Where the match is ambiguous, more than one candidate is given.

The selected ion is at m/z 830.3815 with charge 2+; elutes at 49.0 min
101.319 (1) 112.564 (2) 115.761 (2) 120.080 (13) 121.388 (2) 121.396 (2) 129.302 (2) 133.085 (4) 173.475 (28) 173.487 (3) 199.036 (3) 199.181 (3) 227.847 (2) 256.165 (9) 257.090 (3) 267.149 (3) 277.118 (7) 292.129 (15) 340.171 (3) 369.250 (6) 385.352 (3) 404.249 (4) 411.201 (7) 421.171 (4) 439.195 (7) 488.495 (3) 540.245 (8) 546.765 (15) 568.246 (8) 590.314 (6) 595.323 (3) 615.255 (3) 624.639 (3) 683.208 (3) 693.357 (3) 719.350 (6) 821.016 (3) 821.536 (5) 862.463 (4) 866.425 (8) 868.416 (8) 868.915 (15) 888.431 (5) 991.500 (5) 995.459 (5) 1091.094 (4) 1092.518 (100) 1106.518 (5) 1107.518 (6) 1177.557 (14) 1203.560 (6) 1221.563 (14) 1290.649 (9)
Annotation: 120.080 = immonium F; 277.118 = int. FE; 292.129 = b(3)+; 404.249 = y(4)+; 411.201 = a(4)+; 439.195 = b(4)+; 540.245 = a(5)+; 546.765 = y(10)++; 568.246 = b(5)+; 590.314 = y(6)+; 719.350 = y(7)+; 866.425 = y(8)+; 995.459 = y(9)+; 1092.518 = y(10)+; 1203.560 = y(11)-H2O+; 1221.563 = y(11)+
Likeliest peptide: SGFFEPEFEADGSIK
Match probability: 0.99
Competing matches: -
Elemental formula: C76H106N16O26; Calculated monoisotopic mass: 1658.7464 Da; Share of listed intensity explained: 55%; Bond coverage: 8 of 14; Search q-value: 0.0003; From protein: Valine--tRNA ligase, mitochondrial (vrs1, B6JVM8); Position in protein: 116-130; Species: Schizosaccharomyces japonicus; Order not shown by the fragments: S1-F3, A10-D11, G12-K15

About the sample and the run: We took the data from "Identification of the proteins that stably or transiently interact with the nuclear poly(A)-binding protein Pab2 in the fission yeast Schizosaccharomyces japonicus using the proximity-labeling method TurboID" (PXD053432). Sampled organism(s): Schizosaccharomyces japonicus. Recorded for this sample: material: vegetative cells; genotype: Pab2-TurboID fusion; treatment: bait: Pab2-TurboID proximity labeling; extract: streptavidin enrichment of biotinylated proteins. Enzyme: trypsin. The instrument was Orbitrap Fusion, and the fragmentation method was HCD.